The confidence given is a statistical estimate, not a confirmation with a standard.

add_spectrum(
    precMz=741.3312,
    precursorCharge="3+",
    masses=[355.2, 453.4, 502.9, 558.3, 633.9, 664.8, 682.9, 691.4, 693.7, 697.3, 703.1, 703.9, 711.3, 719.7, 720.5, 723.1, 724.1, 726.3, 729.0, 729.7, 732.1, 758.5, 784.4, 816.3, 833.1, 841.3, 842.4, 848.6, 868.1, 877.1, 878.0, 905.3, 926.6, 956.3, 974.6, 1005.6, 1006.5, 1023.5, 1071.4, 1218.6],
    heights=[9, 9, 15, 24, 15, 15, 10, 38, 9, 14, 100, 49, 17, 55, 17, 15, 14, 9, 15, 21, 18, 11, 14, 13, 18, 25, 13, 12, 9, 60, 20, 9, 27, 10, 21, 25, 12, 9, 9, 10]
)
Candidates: {"NC[+57.0215]DAHLGHVFDDGPEPTGQR": "probable"}
PTMs: carbamidomethylation on C2
Mass error: +5.0 ppm
Matched intensity: 37%
Cleavages seen: 9 of 19
Measured neutral mass: 2220.972 Da
Stretches of unproven order: N1-C2, D3-L6, G7-H8, P14-E15, P16-R20
Fragment annotation:
453.4 b8^2+
502.9 b9^2+
558.3 y5
633.9 b11^2+
691.4 b12^2+
711.3 b6
719.7 b13^2+
784.4 y7
833.1 b15^2+
841.3 y8
842.4 y8 isotope
905.3 b8
956.3 y9
974.6 y18^2+
1071.4 y10
1218.6 y11

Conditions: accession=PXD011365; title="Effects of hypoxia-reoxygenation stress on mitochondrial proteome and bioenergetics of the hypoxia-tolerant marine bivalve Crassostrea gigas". Species: Magallana gigas. Sample details: material: gill mitochondria; extract: phosphoprotein-enriched mitochondrial proteins. Proteins were digested with trypsin. The fragment scans are low resolution (about ±0.5 m/z).